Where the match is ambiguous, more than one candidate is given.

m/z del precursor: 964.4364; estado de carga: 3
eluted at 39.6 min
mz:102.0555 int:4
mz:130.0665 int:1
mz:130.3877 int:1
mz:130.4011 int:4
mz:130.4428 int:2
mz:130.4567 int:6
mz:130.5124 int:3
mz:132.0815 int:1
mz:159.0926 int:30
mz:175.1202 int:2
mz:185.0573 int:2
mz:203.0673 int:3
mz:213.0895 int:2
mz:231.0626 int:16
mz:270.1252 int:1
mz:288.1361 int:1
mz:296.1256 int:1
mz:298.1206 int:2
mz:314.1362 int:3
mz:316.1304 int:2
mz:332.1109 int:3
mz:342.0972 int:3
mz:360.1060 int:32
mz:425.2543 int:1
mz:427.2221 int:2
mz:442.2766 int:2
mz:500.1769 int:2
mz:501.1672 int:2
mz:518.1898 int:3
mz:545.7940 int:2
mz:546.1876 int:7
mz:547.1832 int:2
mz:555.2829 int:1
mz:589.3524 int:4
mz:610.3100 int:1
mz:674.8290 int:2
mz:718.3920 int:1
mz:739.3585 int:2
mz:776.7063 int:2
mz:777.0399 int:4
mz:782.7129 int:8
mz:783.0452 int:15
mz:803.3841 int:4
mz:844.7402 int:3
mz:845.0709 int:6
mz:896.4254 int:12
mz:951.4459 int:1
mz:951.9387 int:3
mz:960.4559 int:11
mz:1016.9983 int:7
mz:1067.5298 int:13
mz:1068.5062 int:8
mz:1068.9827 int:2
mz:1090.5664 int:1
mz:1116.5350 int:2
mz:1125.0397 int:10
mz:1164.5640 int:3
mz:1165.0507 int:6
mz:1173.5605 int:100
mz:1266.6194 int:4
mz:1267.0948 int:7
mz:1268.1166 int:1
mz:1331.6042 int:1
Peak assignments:
- 1173.5605: y19^2+
- 360.1060: b3
- 159.0926: imm W
- 231.0626: b2
- 1067.5298: y17^2+
- 896.4254: y14^2+
- 960.4559: y15^2+
- 1125.0397: y18^2+
- 1016.9983: y16^2+
- 546.1876: b4
- 1165.0507: y19-NH3^2+
- 845.0709: y20^3+ M+1
- 803.3841: y13^2+
- 1266.6194: y20^2+
- 589.3524: y5
- 102.0555: imm E
- 1164.5640: y19-H2O^2+
- 844.7402: y20^3+
- 203.0673: a2
- 518.1898: a4
- 342.0972: b3-H2O
- 314.1362: int PDT
- 951.9387: y15-NH3^2+
- 332.1109: a3
- 739.3585: y12^2+
- 442.2766: y4
- 316.1304: int EW
- 674.8290: y11^2+
- 298.1206: int EW-H2O
- 175.1202: y1
- 545.7940: y9^2+
- 427.2221: int PDTL
- 213.0895: int PD
- 1116.5350: y18-NH3^2+
- 555.2829: int PDTLQ
- 288.1361: int EW-CO
- 1090.5664: y9
- 951.4459: y15-H2O^2+
- 425.2543: y4-NH3
- 718.3920: y6
- 610.3100: y10^2+
- 296.1256: int PDT-H2O
Candidate sequences: {"DDEWPDTLQWQEEESREEFPGLR": "secure, 99%"}
Mods: none
Precursor error: +6.6 ppm
Intensity explained: 81%
Backbone bonds with an ion: 17 of 22
Precursor neutral mass: 2890.287 Da
Stretches of unproven order: S15-E17, P20-L22

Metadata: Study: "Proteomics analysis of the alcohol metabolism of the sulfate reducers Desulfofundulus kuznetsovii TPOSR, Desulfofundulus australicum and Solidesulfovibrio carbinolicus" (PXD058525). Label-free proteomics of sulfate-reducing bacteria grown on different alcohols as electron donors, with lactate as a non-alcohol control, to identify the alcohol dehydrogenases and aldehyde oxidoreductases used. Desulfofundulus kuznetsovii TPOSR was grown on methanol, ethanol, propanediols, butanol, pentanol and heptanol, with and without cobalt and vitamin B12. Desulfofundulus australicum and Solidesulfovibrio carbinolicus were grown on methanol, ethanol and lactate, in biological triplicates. Protein cleavage by trypsin. Instrument = Orbitrap Exploris 480; fragmentation = HCD.